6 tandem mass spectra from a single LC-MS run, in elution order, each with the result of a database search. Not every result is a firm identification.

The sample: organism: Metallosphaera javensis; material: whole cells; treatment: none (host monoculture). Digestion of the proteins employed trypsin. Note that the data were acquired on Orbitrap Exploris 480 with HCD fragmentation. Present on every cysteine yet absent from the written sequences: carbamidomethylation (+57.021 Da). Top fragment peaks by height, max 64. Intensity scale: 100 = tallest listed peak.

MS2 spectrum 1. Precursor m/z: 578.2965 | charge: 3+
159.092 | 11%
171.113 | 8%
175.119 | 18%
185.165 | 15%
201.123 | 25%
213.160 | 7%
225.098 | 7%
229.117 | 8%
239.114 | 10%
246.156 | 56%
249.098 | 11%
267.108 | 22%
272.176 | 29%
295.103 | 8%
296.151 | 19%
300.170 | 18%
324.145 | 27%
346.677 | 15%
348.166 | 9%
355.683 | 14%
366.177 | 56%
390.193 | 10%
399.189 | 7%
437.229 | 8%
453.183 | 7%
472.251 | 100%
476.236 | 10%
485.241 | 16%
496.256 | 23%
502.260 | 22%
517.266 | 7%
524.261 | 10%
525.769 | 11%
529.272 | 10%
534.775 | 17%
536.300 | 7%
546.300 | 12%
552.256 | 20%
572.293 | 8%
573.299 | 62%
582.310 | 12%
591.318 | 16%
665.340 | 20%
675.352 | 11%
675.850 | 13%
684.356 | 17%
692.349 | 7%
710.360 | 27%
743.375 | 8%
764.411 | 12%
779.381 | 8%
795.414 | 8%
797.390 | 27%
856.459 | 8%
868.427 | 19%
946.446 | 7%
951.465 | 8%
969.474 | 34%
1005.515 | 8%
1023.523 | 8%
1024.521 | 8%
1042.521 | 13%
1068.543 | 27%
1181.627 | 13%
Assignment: unknown

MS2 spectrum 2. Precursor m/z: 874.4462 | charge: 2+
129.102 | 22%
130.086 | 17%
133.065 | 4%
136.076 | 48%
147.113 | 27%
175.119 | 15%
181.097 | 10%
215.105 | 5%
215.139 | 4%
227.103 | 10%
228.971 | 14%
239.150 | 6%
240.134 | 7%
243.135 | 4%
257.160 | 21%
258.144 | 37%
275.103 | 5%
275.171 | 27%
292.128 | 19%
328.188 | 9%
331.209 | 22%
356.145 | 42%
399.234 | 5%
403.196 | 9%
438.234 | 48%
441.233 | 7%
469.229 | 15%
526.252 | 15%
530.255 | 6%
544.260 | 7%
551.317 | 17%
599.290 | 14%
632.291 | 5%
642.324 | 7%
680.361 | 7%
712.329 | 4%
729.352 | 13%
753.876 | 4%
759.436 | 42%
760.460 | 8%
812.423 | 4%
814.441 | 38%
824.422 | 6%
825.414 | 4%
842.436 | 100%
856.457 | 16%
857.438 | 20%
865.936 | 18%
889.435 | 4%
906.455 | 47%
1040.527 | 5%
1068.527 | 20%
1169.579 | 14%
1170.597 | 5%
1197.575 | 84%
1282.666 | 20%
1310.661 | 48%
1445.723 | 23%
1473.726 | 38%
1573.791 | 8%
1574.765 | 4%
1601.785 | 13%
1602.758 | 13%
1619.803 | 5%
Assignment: no reliable match

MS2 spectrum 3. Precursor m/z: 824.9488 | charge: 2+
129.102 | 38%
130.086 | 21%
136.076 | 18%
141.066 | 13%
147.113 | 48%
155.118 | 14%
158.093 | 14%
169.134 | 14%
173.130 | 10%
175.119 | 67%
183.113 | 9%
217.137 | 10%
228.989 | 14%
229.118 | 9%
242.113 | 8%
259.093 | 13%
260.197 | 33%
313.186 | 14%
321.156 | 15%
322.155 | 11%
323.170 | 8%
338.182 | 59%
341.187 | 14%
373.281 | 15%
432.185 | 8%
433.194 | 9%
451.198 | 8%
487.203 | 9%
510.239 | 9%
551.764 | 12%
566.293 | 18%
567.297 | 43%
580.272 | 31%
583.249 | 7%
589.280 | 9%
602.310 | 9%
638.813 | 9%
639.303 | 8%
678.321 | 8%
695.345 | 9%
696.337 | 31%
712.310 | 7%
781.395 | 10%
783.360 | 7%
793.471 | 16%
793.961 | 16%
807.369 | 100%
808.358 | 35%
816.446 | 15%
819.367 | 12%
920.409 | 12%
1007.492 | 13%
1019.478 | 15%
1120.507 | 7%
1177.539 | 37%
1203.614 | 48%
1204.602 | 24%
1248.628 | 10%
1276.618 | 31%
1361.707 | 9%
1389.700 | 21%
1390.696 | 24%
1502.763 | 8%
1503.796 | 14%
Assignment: RPEAYSN(+0.98)TVTGVLLK (good, 90%)
Peak assignments:
- 129.102: y1-H2O
- 130.086: y1-NH3
- 136.076: imm(Y)
- 147.113: y1
- 260.197: y2
- 373.281: y3
- 510.239: b9++
- 551.764: b10-H2O++
- 580.272: b11-H2O++
- 589.280: b11++
- 638.813: b12++
- 695.345: b13++
- 816.446: parent-NH3++
- 819.367: b7
- 920.409: b8
- 1019.478: b9
- 1177.539: b11
- 1248.628: a12
- 1276.618: b12
- 1361.707: a13
- 1389.700: b13
- 1390.696: b13 M+1
- 1502.763: b14

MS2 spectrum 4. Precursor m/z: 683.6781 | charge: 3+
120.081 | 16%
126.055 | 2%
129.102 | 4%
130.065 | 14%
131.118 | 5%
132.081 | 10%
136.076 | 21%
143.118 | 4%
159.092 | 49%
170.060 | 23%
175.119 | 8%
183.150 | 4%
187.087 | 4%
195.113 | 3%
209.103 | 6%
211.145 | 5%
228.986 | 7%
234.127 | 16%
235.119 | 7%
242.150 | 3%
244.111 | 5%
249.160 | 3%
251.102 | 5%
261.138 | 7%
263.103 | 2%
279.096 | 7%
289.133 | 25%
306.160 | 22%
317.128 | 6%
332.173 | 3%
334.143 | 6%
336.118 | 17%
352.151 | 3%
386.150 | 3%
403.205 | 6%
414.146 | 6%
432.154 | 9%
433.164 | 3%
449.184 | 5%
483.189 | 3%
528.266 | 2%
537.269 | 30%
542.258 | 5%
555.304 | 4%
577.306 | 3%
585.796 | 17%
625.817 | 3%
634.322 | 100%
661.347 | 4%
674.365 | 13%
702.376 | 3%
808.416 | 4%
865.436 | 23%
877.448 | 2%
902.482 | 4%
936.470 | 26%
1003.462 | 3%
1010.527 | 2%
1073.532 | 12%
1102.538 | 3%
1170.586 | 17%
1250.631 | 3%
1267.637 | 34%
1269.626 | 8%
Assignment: LQPLFQGYVN(+0.98)DAFATAHR (tentative, 50%)
Peak assignments:
- 120.081: imm(F)
- 136.076: imm(Y)
- 175.119: y1
- 234.127: y4-NH3++
- 242.150: b2
- 555.304: y5
- 702.376: y6
- 1003.462: y9
- 1102.538: y10

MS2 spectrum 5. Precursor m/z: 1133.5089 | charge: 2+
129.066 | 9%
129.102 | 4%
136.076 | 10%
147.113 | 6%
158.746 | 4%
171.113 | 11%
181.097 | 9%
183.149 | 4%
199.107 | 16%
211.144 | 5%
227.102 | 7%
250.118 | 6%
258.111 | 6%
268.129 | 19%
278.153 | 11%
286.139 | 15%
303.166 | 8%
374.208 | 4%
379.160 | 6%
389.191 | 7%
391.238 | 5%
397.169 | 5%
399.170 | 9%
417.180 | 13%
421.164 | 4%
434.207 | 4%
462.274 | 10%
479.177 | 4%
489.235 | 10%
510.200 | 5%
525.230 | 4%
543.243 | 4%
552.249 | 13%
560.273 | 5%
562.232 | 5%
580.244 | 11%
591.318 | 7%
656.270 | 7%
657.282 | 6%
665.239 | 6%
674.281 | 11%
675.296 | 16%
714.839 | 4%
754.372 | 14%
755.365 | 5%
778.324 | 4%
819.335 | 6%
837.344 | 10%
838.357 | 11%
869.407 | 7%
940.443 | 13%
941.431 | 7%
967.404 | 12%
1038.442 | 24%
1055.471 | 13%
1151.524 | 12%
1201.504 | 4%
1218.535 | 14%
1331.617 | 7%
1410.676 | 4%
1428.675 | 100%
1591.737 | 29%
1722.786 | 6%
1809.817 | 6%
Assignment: GAEPTSMYPLYDADYEAIMK picked at isotope +1 (firm, 99%)
Peak assignments:
- 129.066: b2
- 129.102: y1-H2O
- 136.076: imm(Y)
- 147.113: y1
- 171.113: int. PT-CO
- 181.097: int. PT-H2O
- 183.149: int. PL-CO
- 199.107: int. PT
- 211.144: int. PL
- 227.102: int. EP
- 258.111: b3
- 268.129: int. PTS-H2O
- 278.153: y2
- 286.139: int. PTS
- 374.208: y3-NH3
- 391.238: y3
- 417.180: int. PTSM
- 462.274: y4
- 479.177: int. ADYE
- 489.235: int. PLYD
- 525.230: b6-H2O
- 543.243: b6
- 560.273: int. PLYDA
- 580.244: int. PTSMY
- 591.318: y5
- 656.270: b7-H2O
- 674.281: b7
- 675.296: int. PLYDAD
- 714.839: y12++
- 819.335: b8-H2O
- 837.344: b8
- 869.407: y7
- 940.443: y8
- 1038.442: y9-NH3
- 1055.471: y9
- 1201.504: y10-NH3
- 1218.535: y10
- 1331.617: y11
- 1428.675: y12
- 1591.737: y13
- 1722.786: y14
- 1809.817: y15

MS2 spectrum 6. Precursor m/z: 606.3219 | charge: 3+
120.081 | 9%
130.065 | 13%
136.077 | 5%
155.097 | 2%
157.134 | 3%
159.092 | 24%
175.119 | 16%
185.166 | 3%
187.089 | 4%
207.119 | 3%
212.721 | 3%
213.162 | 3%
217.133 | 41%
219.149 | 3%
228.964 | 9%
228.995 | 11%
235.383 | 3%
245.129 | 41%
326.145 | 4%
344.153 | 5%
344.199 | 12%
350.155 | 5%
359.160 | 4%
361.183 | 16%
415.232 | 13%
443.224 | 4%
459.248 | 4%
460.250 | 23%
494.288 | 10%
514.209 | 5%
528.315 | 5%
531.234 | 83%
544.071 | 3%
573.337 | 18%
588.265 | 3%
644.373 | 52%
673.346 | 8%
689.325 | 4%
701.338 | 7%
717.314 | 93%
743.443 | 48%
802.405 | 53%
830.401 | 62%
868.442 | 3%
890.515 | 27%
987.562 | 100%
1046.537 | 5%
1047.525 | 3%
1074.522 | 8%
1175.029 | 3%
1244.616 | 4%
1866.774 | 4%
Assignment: RAGMDWIPFVAIAGE(+14.02)R(+14.02) (good, 85%)
Peak assignments:
- 120.081: imm(F)
- 159.092: imm(W)
- 217.133: int. PF-CO
- 245.129: int. PF
- 344.199: int. PFV
- 350.155: b6-H2O++
- 359.160: b6++
- 415.232: int. PFVA
- 443.224: y4-NH3
- 460.250: y4
- 494.288: y9++
- 514.209: b5-NH3
- 528.315: int. PFVAI
- 531.234: b5
- 573.337: y5
- 644.373: y6
- 689.325: a6
- 717.314: b6
- 743.443: y7
- 802.405: a7
- 830.401: b7
- 890.515: y8
- 987.562: y9
- 1074.522: b9
- 1244.616: b11